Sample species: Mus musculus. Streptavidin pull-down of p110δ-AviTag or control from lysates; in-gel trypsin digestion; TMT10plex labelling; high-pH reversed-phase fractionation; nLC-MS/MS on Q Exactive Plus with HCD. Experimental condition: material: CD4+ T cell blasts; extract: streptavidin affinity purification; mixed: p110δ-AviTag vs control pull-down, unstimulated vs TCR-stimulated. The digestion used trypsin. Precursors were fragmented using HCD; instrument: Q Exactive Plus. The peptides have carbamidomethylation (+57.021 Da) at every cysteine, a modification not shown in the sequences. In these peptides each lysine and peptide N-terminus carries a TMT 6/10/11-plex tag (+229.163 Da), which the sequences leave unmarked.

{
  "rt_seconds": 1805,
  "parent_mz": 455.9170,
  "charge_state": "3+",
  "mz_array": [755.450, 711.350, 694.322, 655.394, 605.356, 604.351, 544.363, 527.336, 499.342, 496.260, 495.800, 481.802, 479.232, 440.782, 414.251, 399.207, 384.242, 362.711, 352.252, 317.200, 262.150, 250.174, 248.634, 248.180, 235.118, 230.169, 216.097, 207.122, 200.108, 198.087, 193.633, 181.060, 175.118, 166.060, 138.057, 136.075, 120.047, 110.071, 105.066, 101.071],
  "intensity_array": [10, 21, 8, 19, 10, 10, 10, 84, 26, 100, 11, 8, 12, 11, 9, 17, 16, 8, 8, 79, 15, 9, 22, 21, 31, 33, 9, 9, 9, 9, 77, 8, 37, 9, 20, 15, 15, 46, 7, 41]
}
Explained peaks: {"y1": 175.118, "y2": 262.150, "y3": 399.207, "y3 2+": 200.108, "y4": 496.260, "y4 2+": 248.634, "y6": 711.350, "b1": 317.200, "b2": 414.251, "b3": 527.336, "b4": 655.394, "y4-NH3": 479.232, "y6-NH3": 694.322, "a3": 499.342, "internal-QS-H2O": 198.087, "internal-PH-CO": 207.122, "internal-QS": 216.097, "internal-PH": 235.118, "Q immonium": 101.071, "H immonium": 110.071, "intact tag": 230.169}
Rank 1: SPLQSQPHSR (very high, 99%)
Elemental formula: C55[13C]4H97N18[15N]O18
Monoisotopic mass: 1364.7364 Da
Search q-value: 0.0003
Protein match: Ena/VASP-like protein (Evl, P70429)
Residues: 352-361
Order not fixed by the main ion series: S5-Q6